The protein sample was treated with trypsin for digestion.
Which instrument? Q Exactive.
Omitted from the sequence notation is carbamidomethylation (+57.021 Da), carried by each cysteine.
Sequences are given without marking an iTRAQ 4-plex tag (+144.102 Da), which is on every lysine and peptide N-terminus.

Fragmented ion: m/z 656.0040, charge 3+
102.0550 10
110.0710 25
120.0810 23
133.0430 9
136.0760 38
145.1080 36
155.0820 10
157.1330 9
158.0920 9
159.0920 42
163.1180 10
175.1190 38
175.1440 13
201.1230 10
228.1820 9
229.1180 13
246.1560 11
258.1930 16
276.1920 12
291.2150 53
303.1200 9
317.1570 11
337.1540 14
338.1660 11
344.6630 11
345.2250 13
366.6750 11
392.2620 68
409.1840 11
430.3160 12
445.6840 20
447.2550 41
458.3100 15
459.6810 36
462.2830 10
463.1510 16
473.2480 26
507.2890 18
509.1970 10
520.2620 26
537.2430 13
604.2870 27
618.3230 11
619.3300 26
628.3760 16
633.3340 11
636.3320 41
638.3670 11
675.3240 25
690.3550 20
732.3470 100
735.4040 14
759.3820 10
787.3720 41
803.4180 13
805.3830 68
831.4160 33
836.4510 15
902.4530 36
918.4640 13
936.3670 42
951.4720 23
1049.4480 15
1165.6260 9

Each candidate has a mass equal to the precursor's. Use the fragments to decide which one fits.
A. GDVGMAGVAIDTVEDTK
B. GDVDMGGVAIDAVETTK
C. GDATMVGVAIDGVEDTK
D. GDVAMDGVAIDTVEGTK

Candidate A. Series b and y, matched ions: 14 for A, 3 for B, 6 for C and 3 for D.

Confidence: confident, 99%
Labelled peaks: 291.2150 is y1 +K, 392.2620 is y2 +T, 507.2890 is y3 +D, 636.3320 is y4 +E, 735.4040 is y5 +V, 836.4510 is y6 +T, 951.4720 is y7 +D, 317.1570 is b2 +GD, 473.2480 is b4 +VG, 604.2870 is b5 +M, 675.3240 is b6 +A, 732.3470 is b7 +G, 831.4160 is b8 +V, 902.4530 is b9 +A, 618.3230 is y4-H2O, 803.4180 is a8, 102.0550 is immonium E, 145.1080 is cleaved tag